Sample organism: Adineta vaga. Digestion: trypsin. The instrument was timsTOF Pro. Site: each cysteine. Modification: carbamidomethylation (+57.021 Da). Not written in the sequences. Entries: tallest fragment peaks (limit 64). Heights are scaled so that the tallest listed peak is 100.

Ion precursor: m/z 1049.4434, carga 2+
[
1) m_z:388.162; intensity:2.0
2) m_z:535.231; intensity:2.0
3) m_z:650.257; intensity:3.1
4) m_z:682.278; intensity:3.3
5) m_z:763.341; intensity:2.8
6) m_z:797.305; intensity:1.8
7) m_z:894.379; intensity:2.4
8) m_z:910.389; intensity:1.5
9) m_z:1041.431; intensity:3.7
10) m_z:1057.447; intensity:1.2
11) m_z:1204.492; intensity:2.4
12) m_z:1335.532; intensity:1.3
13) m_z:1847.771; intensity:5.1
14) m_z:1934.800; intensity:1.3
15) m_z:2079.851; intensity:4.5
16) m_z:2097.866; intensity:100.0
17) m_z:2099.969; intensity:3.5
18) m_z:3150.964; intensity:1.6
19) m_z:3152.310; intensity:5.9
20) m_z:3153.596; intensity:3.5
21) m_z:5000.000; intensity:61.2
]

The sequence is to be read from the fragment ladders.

The neutral mass of the precursor (m/z 1049.4434, 2+) is 2096.872 Da.

y ions in order from the C-terminus, measured from water plus a proton (19.018):
y? 682.278: +663.260 = a stretch of undetermined residues
y? 797.305: +115.027 = D
y? 910.389: +113.084 = L/I
y? 1041.431: +131.042 = M
y? 1204.492: +163.061 = Y
y? 1335.532: +131.040 = M
y? 1847.771: +512.239 = a stretch of undetermined residues
y? 1934.800: +87.029 = S
The whole peptide (MH+) lies 163.08 above the last y ion, matching Y

b ions read from the N-terminal end; the starting point is a proton (1.007):
b? 388.162: +387.155 = a stretch of undetermined residues
b? 535.231: +147.069 = F
b? 650.257: +115.026 = D
b? 763.341: +113.084 = L/I
b? 894.379: +131.038 = M
b? 1057.447: +163.068 = Y

Across the two ladders, b 388.162 to the complement of y 1847.771: 137.05 = H

Result: YSHFDLMYMLD[663.260 Da], incomplete where a mass is shown. Mass does not tell L from I, so L stands for either.

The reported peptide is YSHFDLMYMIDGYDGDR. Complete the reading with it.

The gap of 663.260 is GYDGDR, calculated 663.261.
Its calculated mass is 2096.861 Da, and the precursor gives 2096.872.

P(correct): 99%
Fragment annotation: 388.162 is b3; 535.231 is b4; 650.257 is b5; 682.278 is y6; 763.341 is b6; 797.305 is y7; 894.379 is b7; 910.389 is y8; 1041.431 is y9; 1057.447 is b8; 1204.492 is y10; 1335.532 is y11; 1847.771 is y15; 1934.800 is y16; 2097.866 is p